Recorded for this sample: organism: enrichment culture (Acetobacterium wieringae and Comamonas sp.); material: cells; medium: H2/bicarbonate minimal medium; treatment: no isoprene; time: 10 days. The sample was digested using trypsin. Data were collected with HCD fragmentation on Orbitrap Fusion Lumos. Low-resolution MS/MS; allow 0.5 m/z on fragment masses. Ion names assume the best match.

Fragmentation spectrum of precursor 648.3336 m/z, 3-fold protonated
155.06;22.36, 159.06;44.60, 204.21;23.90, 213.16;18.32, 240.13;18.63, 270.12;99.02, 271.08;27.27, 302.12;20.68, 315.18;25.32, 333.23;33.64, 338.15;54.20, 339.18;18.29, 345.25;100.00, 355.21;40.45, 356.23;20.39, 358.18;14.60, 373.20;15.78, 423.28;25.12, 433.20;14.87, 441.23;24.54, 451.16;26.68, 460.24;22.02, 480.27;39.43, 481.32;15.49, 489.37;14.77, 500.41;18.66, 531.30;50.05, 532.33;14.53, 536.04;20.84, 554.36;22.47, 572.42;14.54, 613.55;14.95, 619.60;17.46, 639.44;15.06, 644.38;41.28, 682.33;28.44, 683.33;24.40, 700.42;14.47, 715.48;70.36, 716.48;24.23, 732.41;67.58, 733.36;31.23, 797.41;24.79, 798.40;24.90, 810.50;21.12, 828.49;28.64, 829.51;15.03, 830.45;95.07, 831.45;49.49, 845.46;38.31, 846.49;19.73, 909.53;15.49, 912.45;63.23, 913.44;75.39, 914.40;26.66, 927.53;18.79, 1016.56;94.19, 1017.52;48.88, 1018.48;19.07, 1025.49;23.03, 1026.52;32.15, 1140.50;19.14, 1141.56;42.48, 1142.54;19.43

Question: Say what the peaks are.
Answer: {"159.06": "W immonium", "240.13": "b2-18", "345.25": "y3 or b3", "441.23": "b4-18", "460.24": "y4", "531.30": "y5", "532.33": "y5 13C", "554.36": "b5-18", "572.42": "b5", "613.55": "y11-18^2", "644.38": "y6", "682.33": "b6-18", "700.42": "b6", "715.48": "y7", "716.48": "y7 13C", "810.50": "b7-18", "828.49": "b7", "829.51": "b7 13C", "830.45": "y8", "831.45": "y8 13C", "909.53": "b8-18", "927.53": "b8", "1016.56": "y9", "1017.52": "y9 13C"}

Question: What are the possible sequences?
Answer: EKSNIQQVWDAIADPTK
Probability: 99%